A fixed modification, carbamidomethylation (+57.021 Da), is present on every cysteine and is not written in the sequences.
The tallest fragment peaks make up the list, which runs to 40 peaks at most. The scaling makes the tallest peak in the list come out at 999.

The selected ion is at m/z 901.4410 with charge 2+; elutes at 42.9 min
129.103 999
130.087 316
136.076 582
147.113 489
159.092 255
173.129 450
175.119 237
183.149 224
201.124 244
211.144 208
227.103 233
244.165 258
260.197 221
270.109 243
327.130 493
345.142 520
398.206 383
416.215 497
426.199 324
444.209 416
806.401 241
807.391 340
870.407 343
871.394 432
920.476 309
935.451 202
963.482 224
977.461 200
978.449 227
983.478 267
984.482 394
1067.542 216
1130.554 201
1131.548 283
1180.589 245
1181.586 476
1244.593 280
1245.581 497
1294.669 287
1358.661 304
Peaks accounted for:
147.113,y(1)
260.197,y(2)
871.394,y(7)
984.482,y(8)
1131.548,y(9)
1245.581,y(10)
1358.661,y(11)
345.142,b(4)
444.209,b(5)
129.103,y(1)-H2O
130.087,y(1)-NH3
807.391,y(7)-CH4SO
920.476,y(8)-CH4SO
1067.542,y(9)-CH4SO
1181.586,y(10)-CH4SO
1294.669,y(11)-CH4SO
327.130,b(4)-H2O
426.199,b(5)-H2O
416.215,a(5)
Proposed peptides:
- AGTDVINFLSN[Deamidated]FM[Oxidation]DLK, probability 0.75
- AGTDVIN[Deamidated]FLSNFM[Oxidation]DLK, probability 0.15
The fragments leave the site open.
Measured neutral mass: 1800.867 Da

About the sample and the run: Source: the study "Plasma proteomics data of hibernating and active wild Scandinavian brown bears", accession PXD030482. In terms of species, the sample is from Ursus arctos arctos. Recorded for this sample: material: blood plasma (EDTA); extract: 50K MWCO filter permeate. Protein digestion was performed with trypsin. The measurements used Q Exactive HF as the mass spectrometer and HCD for fragmentation.